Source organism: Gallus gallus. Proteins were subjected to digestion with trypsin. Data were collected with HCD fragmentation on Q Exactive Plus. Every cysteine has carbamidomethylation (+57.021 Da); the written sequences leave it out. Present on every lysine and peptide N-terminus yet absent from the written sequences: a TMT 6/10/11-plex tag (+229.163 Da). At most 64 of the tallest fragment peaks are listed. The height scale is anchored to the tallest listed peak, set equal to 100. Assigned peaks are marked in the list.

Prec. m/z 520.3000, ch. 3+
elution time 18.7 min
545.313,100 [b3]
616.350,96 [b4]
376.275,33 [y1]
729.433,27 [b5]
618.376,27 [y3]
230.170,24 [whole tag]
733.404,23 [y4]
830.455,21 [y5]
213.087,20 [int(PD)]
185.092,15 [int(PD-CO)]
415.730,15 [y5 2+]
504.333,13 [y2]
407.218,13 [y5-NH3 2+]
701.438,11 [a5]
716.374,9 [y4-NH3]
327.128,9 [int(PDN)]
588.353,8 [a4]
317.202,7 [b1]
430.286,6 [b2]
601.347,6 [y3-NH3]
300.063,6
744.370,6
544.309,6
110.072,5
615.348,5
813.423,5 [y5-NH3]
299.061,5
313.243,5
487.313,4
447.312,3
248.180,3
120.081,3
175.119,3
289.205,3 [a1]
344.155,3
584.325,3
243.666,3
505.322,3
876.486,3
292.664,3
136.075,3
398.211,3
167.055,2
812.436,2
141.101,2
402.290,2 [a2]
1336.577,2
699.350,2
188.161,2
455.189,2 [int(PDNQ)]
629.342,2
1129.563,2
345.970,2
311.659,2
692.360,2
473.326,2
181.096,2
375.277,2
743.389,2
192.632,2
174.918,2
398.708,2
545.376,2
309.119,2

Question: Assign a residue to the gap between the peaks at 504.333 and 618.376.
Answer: The observed gap, 114.043, agrees with the residue mass of asparagine (N), 114.043.

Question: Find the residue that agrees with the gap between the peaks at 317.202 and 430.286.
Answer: They sit 113.084 apart, and that matches leucine or isoleucine (L/I) (residue mass 113.084).

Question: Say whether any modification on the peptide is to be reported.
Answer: No.

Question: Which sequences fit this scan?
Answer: SIDAIPDNQK - 0.99

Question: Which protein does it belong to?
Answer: F-actin-capping protein subunit beta isoforms 1 and 2 (CAPZB, P14315), residues 245 to 254.

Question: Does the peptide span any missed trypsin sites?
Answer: No missed sites.

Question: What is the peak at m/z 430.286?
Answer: That peak, m/z 430.286, is b2: the first 2 residues (SI), charge 1+.